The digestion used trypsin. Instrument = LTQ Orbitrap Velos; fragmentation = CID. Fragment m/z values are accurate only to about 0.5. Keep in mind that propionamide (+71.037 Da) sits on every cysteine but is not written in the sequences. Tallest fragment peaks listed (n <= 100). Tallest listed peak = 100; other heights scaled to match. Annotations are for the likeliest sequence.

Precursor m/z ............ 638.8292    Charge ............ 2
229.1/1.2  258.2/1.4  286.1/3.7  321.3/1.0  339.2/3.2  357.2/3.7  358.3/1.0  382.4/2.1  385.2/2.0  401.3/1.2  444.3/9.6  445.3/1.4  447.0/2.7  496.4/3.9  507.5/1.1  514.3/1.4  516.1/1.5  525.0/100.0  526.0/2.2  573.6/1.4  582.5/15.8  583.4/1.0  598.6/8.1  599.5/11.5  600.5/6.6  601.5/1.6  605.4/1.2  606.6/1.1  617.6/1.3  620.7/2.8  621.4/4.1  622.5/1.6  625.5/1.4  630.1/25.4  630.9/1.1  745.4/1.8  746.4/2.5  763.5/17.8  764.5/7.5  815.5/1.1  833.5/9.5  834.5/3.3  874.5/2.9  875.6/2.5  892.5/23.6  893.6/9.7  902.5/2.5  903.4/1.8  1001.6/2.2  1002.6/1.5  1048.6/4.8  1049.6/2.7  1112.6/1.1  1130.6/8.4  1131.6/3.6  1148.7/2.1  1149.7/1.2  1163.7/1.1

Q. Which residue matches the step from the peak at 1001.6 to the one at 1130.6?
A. Measured gap 129.0 versus residue mass 129.0: a match to glutamate (E).

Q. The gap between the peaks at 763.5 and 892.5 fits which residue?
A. The peaks are 129.0 apart, matching glutamate (E) with residue mass 129.0.

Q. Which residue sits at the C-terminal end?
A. Lysine (K).

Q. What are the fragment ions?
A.
286.1	b3+
357.2	a4+
382.4	y6++
444.3	y4+
445.3	y4+ isotope
447.0	y7++
514.3	b5+
525.0	y9++
582.5	y10++ or y5-H2O+
630.1	precursor-H2O++
746.4	y6-NH3+
763.5	y6+
764.5	y6+ isotope
833.5	b7+
834.5	b7+ isotope
874.5	y7-H2O+
892.5	y7+
893.6	y7+ isotope
902.5	a8+
1001.6	b9+
1002.6	b9+ isotope
1048.6	y9+
1049.6	y9+ isotope
1130.6	b10+
1131.6	b10+ isotope

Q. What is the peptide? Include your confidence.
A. LDGVEYRPAEK
Match confidence: almost certain, 99%